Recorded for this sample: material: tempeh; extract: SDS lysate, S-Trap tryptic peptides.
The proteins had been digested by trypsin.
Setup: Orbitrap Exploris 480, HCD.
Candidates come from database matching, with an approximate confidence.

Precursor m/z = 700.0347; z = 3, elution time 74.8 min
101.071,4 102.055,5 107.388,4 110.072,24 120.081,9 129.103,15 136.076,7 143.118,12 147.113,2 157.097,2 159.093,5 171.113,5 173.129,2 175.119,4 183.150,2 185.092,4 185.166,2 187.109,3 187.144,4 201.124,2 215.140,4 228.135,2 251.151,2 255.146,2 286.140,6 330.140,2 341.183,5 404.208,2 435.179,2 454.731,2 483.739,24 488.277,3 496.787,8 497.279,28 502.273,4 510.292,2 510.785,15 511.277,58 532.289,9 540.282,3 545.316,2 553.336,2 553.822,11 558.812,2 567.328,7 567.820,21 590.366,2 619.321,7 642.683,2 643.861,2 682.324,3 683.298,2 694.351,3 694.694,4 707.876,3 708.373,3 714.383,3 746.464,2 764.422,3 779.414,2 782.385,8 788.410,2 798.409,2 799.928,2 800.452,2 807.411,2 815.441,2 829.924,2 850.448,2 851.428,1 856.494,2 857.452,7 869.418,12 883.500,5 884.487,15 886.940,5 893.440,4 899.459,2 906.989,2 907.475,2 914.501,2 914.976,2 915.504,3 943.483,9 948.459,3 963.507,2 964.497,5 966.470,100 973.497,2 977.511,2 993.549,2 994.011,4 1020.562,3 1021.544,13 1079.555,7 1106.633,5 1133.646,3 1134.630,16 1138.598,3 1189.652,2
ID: GLDVDALYISHVQVNQAQK
Estimated probability: 90%
Chemical formula: C92H148N26O30
Matched intensity: 17%
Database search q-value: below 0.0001
Neutral mass: 2097.082 Da
Ions assigned: Q immonium 101.071, H immonium 110.072, y1-H2O 129.103, Y immonium 136.076, a2 143.118, y1 147.113, b2 171.113, b3 286.140, y12(2+) 707.876, y12(2+) 13C 708.373, y13(2+) 764.422, y7-NH3 798.409, y14(2+) 799.928, y7 815.441, y15(2+) 857.452, y16(2+) 906.989, y8 914.501, y17(2+) 964.497, y10 1138.598